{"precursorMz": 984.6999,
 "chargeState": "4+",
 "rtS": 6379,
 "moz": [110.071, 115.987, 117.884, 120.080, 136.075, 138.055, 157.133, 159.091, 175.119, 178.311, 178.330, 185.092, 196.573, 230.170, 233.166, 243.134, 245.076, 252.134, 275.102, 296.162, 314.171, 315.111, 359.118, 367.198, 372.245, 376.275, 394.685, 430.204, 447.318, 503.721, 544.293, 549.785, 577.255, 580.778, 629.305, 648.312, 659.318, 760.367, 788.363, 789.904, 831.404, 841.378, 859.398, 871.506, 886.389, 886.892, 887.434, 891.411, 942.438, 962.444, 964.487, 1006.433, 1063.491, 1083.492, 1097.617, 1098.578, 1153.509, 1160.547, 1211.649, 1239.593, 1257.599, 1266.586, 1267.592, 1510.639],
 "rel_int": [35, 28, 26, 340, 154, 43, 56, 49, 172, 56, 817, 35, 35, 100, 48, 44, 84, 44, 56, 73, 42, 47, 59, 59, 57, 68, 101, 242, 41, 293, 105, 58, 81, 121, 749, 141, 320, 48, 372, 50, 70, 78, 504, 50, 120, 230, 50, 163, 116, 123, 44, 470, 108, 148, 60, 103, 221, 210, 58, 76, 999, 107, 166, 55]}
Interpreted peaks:
175.119 y1
648.312 y6
891.411 y8
962.444 y9
1063.491 y10
1160.547 y11
580.778 y11++
1257.599 y12
629.305 y12++
372.245 b2
544.293 b4
659.318 b5
788.363 b6
859.398 b7
1006.433 b8
1153.509 b9
1266.586 b10
1510.639 b12
1239.593 y12-H2O
841.378 b7-H2O
942.438 b8-CH4SO
760.367 a6
831.404 a7
243.134 int. LE
245.076 int. DE
296.162 int. PPT
314.171 int. ALE
359.118 int. DEN
367.198 int. PPTA
120.080 Imm-F
136.075 Imm-Y
159.091 Imm-W
230.170 tag ion
1267.592 b10 13C
Likeliest peptide: (+229.16)-AAGDDEAM(+15.99)FIDENFC(+57.02)TALEYGLPPTAGWGMGIDR (prob. 0.90)
Calculated monoisotopic mass: 3934.7691 Da; Error: +0.3 ppm; Share of listed intensity explained: 68%; Protein match: Lysine--tRNA ligase (KARS1, Q15046); Protein positions: 520-553; Protein's organism: Homo sapiens

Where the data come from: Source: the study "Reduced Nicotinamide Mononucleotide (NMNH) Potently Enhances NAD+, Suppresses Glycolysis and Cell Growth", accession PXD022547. Source organism: Homo sapiens. Recorded for this sample: material: cultured cells. The digest was prepared with trypsin. Which instrument and fragmentation? Orbitrap Fusion Lumos and HCD.